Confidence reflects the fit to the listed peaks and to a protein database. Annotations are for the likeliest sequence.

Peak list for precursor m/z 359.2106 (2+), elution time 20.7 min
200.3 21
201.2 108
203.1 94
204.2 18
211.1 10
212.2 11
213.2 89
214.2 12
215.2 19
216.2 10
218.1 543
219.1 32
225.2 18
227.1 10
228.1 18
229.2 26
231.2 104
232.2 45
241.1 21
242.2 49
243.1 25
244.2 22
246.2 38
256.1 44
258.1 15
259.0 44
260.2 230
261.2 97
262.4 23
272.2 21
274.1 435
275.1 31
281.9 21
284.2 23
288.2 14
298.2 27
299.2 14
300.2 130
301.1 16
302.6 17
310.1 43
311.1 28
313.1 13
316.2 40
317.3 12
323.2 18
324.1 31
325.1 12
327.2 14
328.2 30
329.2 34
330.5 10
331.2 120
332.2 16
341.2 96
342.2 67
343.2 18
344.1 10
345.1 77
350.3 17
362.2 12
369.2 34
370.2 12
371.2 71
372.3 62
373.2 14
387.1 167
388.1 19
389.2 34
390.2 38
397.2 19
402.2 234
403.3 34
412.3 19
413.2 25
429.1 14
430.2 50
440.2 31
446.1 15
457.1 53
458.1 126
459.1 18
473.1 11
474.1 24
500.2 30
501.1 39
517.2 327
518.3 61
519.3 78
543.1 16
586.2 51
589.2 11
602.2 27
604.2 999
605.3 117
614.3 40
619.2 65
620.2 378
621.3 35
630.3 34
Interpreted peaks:
604.2	y6
218.1	y2
517.2	y5
402.2	y4
387.1	b4
331.2	y3
605.3	y6 isotope
201.2	b2
518.3	y5 isotope
316.2	b3
403.3	y4 isotope
369.2	b4-H2O
298.2	b3-H2O
388.1	b4 isotope
370.2	b4-H2O isotope
Candidates: {"LSDAIAK": "very likely"}
PTMs: none
Elemental formula: C31H56N8O11
Calculated mass: 716.4069 Da
Precursor mass error: -0.3 ppm
Share of listed intensity explained: 42%
Bond coverage: 5 of 6
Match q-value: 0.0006
From protein: 5-oxoprolinase subunit A (pxpA, P42963)
Protein positions: 125-131
Species: Bacillus subtilis
Precursor neutral mass: 716.407 Da
Residues whose order the peaks leave open: A6-K7

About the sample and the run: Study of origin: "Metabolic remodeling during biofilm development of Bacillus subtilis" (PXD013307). Origin (species): Bacillus subtilis subsp. subtilis NCIB 3610 = ATCC 6051 = DSM 10. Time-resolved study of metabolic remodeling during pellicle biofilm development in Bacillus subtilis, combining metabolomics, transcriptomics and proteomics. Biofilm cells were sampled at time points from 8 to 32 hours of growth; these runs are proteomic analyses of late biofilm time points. Sample details: strain: NCIB 3610; material: pellicle biofilm cells; time: 28 h. The proteins had been digested by trypsin. Ion dissociation was performed by HCD. Fragment masses are of low resolution, good to about 0.5 m/z.